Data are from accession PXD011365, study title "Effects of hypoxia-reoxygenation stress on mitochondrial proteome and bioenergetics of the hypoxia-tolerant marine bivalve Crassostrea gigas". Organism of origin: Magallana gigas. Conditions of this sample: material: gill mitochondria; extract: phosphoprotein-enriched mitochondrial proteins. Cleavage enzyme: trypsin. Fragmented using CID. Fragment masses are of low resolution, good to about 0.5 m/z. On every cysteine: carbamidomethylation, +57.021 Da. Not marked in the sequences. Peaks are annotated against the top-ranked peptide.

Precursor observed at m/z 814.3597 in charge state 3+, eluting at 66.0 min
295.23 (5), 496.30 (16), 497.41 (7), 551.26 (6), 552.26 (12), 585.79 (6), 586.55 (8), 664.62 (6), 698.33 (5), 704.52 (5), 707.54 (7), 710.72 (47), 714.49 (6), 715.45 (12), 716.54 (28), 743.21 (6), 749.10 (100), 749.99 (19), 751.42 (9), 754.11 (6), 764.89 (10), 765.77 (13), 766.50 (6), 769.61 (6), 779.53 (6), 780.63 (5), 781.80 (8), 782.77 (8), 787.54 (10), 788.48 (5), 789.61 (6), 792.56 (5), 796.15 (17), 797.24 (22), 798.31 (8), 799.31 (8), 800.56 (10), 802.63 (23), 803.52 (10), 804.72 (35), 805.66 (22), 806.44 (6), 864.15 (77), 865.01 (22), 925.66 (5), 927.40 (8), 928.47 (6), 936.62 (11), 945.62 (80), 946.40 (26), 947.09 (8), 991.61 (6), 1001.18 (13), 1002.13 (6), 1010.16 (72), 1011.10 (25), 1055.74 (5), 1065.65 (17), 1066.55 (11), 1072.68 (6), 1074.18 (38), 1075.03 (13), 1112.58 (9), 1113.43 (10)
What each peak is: 749.10 = y14^2, 945.62 = y17^2 or b7, 864.15 = y16^2, 1010.16 = y18^2, 1074.18 = y19^2, 716.54 = y19^3, 496.30 = y4, 1001.18 = y18-H2O^2, 765.77 = y20^3, 715.45 = b5, 552.26 = b4, 936.62 = y9-H2O or y17-H2O^2, 927.40 = b7-H2O, 799.31 = b6-NH3, 497.41 = y4 iso1, 792.56 = y7-H2O, 698.33 = b5-NH3
Best match: FFQEYTEPDENSSGSQVPSHR (confidence 0.90)
Modified residues: none; Calculated mass: 2440.0567 Da; Mass error: +0.2 ppm; Matched intensity: 49%; Cleavages seen: 7 of 20; Neutral mass: 2440.057 Da; Order taken from the database: T6-E7, P8-V17, P18-R21